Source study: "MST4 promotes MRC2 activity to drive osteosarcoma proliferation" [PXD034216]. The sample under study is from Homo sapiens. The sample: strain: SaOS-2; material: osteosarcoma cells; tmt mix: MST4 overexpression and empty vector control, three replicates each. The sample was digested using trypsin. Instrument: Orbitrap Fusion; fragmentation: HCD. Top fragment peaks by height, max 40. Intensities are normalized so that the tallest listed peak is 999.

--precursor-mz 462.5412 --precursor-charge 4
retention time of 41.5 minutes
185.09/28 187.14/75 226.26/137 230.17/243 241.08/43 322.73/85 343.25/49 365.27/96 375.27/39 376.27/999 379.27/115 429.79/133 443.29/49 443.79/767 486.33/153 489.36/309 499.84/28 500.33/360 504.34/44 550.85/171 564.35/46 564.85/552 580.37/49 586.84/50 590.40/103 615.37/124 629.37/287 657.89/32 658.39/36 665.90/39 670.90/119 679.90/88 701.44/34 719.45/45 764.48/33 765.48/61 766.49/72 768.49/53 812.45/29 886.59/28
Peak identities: 376.27 (y(1) +K(+229.16)), 489.36 (y(2) +I), 719.45 (y(4) +ET), 322.73 (b(2)^2 +(+229.16)-GK(+229.16)), 379.27 (b(3)^2 +I), 443.79 (b(4)^2 +E), 500.33 (b(5)^2 +L), 564.85 (b(6)^2 +E), 629.37 (b(7)^2 +E), 679.90 (b(8)^2 +T), 701.44 (y(4)-18), 670.90 (b(8)-18^2), 230.17 (whole tag)
ID: (+229.16)-GK(+229.16)IELEETIK(+229.16) [very high, 99%]
Modifications: a TMT 6/10/11-plex tag on the N-terminus, a TMT 6/10/11-plex tag on K2 and a TMT 6/10/11-plex tag on K10
Chemical formula: C75[13C]12H150N15[15N]3O24
Calculated mass: 1846.1384 Da
Intensity explained: 69%
Backbone bonds with an ion: 8 of 9
Observed mass: 1846.136 Da